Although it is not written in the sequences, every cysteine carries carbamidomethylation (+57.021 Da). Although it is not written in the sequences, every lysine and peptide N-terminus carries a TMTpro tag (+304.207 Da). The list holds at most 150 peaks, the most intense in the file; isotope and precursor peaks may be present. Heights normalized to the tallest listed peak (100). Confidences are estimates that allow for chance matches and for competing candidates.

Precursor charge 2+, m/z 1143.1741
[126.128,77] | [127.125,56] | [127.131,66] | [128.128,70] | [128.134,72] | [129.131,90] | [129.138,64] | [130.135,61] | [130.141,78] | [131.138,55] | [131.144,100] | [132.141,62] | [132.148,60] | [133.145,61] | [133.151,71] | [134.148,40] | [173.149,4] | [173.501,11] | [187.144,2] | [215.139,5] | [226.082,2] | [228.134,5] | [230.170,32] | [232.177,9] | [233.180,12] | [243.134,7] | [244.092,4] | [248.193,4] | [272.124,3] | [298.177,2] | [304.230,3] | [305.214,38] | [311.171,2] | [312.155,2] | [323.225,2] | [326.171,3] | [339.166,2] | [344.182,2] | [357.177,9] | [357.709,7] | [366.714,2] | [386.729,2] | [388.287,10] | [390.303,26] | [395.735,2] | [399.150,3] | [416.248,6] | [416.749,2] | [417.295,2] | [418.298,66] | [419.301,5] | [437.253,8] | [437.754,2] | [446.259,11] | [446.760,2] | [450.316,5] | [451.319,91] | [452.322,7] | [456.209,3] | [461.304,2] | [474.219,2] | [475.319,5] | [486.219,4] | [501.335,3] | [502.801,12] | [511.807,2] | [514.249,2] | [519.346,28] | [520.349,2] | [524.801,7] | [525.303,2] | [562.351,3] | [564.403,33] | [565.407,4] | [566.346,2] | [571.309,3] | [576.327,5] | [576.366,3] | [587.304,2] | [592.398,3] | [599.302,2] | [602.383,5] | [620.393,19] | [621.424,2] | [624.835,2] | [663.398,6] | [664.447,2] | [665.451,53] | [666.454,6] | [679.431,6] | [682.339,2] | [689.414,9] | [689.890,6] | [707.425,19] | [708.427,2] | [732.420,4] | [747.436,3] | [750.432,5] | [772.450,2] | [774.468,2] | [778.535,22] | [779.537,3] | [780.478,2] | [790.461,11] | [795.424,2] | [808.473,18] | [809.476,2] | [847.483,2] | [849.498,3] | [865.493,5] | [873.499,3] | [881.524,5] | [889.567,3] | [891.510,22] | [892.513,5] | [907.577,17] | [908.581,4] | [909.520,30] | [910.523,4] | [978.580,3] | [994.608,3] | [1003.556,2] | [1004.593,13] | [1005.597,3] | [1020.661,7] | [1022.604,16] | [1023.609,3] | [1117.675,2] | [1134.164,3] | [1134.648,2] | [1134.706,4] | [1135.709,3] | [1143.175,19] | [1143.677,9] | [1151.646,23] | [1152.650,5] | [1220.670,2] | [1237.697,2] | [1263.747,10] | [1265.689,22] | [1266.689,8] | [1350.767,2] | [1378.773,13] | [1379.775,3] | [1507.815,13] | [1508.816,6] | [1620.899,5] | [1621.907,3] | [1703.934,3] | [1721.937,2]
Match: LTTSTTIENIEITIK
Estimated probability: 0.99
Theoretical neutral mass: 2284.3387 Da
Precursor mass error: -2.2 ppm
Share of listed intensity explained: 87%
Protein: Gamma-adducin (Add3, Q62847)
Organism: Rattus norvegicus
Neutral mass: 2284.334 Da
Residues the ladder does not order: none
Annotated peaks: 126.13 reporter; 127.13 reporter; 127.13 reporter; 128.13 reporter; 128.13 reporter; 129.13 reporter; 129.14 reporter; 130.14 reporter; 130.14 reporter; 131.14 reporter; 131.14 reporter; 132.14 reporter; 132.15 reporter; 133.15 reporter; 133.15 reporter; 134.15 reporter; 187.14 internal-TI-CO; 215.14 internal-TI; 226.08 internal-EN-H2O; 228.13 internal-NI; 243.13 internal-IE; 244.09 internal-EN; 305.21 intact tag; 326.17 internal-TIE-H2O; 339.17 internal-IEN-H2O; 344.18 internal-TIE; 357.18 internal-IEN; 390.30 a1; 418.30 b1; 419.30 b1 isotope; 451.32 y1; 452.32 y1 isotope; 486.22 internal-ENIE; 501.34 b2-H2O; 519.35 b2; 520.35 b2 isotope; 564.40 y2; 565.41 y2 isotope; 592.40 a3; 602.38 b3-H2O; 620.39 b3; 665.45 y3; 666.45 y3 isotope; 679.43 a4; 689.41 b4-H2O; 707.43 b4; 708.43 b4 isotope; 778.54 y4; 779.54 y4 isotope; 780.48 a5; 790.46 b5-H2O; 808.47 b5; 809.48 b5 isotope; 881.52 a6; 889.57 y5-H2O; 891.51 b6-H2O; 892.51 b6-H2O isotope; 907.58 y5; 908.58 y5 isotope; 909.52 b6; 910.52 b6 isotope; 994.61 a7; 1004.59 b7-H2O; 1005.60 b7-H2O isotope; 1020.66 y6; 1022.60 b7; 1023.61 b7 isotope; 1117.68 y7-NH3; 1134.16 precursor-H2O++; 1134.71 y7; 1135.71 y7 isotope; 1143.18 precursor++; 1143.68 precursor++ isotope; 1151.65 b8; 1152.65 b8 isotope; 1237.70 a9; 1263.75 y8; 1265.69 b9; 1266.69 b9 isotope; 1378.77 b10; 1379.78 b10 isotope; 1507.82 b11; 1508.82 b11 isotope; 1620.90 b12; 1621.91 b12 isotope; 1703.93 b13-H2O; 1721.94 b13

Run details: Species: Rattus norvegicus. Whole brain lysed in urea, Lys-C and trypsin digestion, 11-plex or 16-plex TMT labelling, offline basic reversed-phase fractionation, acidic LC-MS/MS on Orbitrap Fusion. Conditions of this sample: material: whole brain. Proteolysis was carried out with trypsin. Instrument: Orbitrap Fusion (fragmentation by HCD).